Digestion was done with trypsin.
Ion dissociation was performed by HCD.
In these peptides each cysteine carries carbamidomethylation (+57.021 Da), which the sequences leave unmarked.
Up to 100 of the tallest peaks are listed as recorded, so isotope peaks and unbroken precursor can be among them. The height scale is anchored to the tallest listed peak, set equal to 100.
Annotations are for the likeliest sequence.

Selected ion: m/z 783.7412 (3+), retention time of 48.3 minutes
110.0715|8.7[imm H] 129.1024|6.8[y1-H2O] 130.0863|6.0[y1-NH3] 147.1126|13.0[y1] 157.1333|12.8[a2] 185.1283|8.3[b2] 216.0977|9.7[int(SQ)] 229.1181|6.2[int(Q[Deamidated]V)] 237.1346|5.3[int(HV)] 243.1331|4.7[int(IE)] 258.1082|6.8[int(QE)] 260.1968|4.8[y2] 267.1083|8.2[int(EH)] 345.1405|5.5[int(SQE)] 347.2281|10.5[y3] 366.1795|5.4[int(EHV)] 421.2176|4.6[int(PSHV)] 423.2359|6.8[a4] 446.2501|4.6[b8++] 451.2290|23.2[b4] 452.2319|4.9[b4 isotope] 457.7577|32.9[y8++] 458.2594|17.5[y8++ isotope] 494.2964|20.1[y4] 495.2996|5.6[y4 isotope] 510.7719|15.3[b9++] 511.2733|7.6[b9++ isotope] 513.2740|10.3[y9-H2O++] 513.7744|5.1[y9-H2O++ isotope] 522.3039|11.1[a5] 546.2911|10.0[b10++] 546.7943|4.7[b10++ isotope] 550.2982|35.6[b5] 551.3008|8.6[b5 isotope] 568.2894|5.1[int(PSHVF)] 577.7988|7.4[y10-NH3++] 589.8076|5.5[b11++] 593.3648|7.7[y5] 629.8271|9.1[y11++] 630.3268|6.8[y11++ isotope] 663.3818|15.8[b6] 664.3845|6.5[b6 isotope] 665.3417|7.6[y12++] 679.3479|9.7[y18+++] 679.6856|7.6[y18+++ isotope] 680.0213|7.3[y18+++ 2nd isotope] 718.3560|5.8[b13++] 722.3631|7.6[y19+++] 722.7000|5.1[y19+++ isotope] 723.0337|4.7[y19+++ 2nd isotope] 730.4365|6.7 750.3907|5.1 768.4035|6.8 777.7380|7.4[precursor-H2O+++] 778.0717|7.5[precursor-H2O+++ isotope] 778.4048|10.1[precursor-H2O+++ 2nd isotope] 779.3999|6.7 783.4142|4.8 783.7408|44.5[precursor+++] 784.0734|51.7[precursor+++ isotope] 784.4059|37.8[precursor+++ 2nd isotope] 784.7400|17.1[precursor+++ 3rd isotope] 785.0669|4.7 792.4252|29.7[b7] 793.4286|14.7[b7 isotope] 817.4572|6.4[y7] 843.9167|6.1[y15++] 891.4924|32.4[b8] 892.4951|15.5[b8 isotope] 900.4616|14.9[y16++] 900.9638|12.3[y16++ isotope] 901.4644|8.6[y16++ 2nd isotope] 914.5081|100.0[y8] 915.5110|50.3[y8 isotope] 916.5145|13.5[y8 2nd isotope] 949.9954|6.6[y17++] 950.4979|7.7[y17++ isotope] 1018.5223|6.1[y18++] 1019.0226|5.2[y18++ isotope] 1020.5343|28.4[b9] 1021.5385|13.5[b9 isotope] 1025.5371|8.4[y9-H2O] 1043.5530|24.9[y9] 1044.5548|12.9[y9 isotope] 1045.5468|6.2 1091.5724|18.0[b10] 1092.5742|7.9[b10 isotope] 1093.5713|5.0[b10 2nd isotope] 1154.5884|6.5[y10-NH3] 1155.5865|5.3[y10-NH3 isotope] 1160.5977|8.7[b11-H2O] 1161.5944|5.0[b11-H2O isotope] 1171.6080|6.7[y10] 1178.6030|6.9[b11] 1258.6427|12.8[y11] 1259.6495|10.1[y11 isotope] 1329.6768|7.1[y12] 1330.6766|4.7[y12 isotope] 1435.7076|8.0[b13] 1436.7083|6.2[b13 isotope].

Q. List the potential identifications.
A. AIEHVLQ[Deamidated]VEASQEPSHVFSLK - 99%